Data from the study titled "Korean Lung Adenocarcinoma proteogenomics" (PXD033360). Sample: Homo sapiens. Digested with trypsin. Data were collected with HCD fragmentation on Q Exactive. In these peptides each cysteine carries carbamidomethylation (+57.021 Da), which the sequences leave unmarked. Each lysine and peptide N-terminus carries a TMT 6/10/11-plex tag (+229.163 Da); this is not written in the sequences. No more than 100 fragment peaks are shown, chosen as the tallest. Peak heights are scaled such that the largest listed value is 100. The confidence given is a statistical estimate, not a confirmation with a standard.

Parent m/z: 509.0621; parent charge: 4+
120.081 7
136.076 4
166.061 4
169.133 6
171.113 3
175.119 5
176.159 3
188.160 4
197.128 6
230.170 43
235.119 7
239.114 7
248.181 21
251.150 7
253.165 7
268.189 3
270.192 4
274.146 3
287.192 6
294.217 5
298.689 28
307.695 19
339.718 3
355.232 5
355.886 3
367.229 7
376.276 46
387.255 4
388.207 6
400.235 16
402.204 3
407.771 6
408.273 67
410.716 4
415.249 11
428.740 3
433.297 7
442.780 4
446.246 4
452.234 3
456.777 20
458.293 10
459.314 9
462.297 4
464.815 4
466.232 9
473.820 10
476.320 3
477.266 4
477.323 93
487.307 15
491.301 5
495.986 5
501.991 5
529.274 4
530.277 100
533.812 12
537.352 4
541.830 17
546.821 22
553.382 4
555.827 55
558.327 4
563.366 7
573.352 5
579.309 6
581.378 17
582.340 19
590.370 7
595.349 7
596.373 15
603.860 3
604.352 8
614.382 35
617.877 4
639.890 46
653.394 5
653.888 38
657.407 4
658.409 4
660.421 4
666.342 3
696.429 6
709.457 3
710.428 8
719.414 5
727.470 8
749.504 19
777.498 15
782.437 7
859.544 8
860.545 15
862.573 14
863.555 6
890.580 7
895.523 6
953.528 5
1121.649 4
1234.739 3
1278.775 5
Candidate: GQDIRIPTPVIHTK (prob. 99%)
Modifications: only the fixed ones; Backbone bonds with an ion: 11 of 13; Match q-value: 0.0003; Protein's organism: Homo sapiens; Precursor neutral mass: 2032.219 Da; Stretches of unproven order: I4-R5, P7-T8
Labelled peaks:
ion	m/z
internal-PV-CO	169.133
internal-PV	197.128
intact tag	230.170
internal-HT	239.114
internal-IH	251.150
internal-IR	270.192
b1	287.192
y3-H2O^2+	298.689
y3^2+	307.695
y4-H2O^2+	355.232
y1	376.276
a2	387.255
b5^2+	400.235
b2	415.249
b6^2+	456.777
y2-H2O	459.314
y6^2+	462.297
y2	477.323
y11^3+	501.991
b3	530.277
b8-H2O^2+	546.821
b8^2+	555.827
b9-H2O^2+	595.349
y3-H2O	596.373
b9^2+	604.352
y3	614.382
b10^2+	653.888
y4-H2O	709.457
b11^2+	710.428
y4	727.470
b5-NH3	782.437
b6-NH3	895.523